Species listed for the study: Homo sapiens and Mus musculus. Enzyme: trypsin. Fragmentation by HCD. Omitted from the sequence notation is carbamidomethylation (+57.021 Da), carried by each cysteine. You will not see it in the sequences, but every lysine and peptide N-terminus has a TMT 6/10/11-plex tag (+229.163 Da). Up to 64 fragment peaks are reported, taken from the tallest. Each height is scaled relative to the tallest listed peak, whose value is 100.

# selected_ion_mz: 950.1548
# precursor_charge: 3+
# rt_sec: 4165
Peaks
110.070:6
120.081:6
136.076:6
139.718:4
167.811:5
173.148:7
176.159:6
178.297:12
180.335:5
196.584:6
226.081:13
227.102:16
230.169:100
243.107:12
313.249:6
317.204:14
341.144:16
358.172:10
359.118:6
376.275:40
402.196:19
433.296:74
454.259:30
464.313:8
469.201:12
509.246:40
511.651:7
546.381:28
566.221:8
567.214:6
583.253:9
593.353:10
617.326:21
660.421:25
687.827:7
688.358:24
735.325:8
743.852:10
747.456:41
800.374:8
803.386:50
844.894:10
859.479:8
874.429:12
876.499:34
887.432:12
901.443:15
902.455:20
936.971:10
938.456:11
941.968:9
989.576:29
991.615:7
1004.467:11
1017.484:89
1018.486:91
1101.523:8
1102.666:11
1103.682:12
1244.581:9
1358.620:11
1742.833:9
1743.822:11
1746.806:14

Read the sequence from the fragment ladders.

The precursor ion (m/z 950.1548, charge 3+) has a neutral mass of 2847.443 Da.

The y series goes from the C-terminus, and its starting value is water plus a proton (19.018):
y1 376.275: +357.257 = K(+229.16)
y2 433.296: +57.021 = G
y3 546.381: +113.085 = L/I
y4 660.421: +114.040 = N
y5 747.456: +87.035 = S
y6 876.499: +129.043 = E
y7 989.576: +113.077 = L/I
y8 1102.666: +113.090 = L/I
Whole peptide (MH+) minus the last y ion: 1745.78 = an unassigned stretch

b series | from N-terminus | start H+ (1.007):
b1 317.204: +316.197 = S with the terminal +229.16
b2 454.259: +137.055 = H
b3 617.326: +163.067 = Y
b4 688.358: +71.032 = A
b5 803.386: +115.028 = D
b6 902.455: +99.069 = V
b7 1017.484: +115.029 = D
b ion 1746.806: +729.322 = an unassigned stretch

What the steps support is SHYADVD[gap 729.322]LLESNLGK; they leave the rest open. Any L could be I.

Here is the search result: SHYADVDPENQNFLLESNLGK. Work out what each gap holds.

PENQNF accounts for the 729.322 gap (calc. 729.308).
Whole peptide: calculated 2847.444 Da, measured 2847.443.

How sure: 0.99
Fragment ions:
* 110.070 = immonium H
* 120.081 = immonium F
* 136.076 = immonium Y
* 227.102 = internal-PE
* 230.169 = intact tag
* 243.107 = internal-NQ
* 317.204 = b1
* 341.144 = internal-PEN
* 376.275 = y1
* 402.196 = b5^2
* 433.296 = y2
* 454.259 = b2
* 469.201 = internal-PENQ
* 509.246 = b7^2
* 546.381 = y3
* 617.326 = b3
* 660.421 = y4
* 688.358 = b4
* 747.456 = y5
* 800.374 = b12^2
* 803.386 = b5
* 859.479 = y6-NH3
* 876.499 = y6
* 902.455 = b6
* 989.576 = y7
* 1017.484 = b7
* 1018.486 = b7 13C
* 1102.666 = y8
* 1746.806 = b13